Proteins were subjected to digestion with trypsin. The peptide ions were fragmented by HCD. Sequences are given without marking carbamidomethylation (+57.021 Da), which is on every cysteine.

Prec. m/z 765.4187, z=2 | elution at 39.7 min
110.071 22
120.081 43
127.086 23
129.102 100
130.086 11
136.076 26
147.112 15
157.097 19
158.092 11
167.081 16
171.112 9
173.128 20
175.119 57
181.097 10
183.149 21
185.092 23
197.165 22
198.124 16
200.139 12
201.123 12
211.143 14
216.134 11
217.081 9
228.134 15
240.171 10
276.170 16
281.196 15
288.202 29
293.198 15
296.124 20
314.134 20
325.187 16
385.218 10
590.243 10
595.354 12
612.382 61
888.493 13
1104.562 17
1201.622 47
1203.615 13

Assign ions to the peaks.
y1 +R = 175.119, y2 +L = 288.202, y5 +PIN = 612.382, y7 +FE = 888.493, y9 +SE = 1104.562, y10 +P = 1201.622, b2 +KS = 216.134, y1-NH3 = 158.092, y3-NH3 = 385.218, y5-NH3 = 595.354, b2-H2O = 198.124, PSE-H2O internal = 296.124, PSE internal = 314.134, PIN internal = 325.187, PSEFE internal = 590.243, imm F = 120.081

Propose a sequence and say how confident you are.
KSLPSEFEPINLR (very strong, 99%)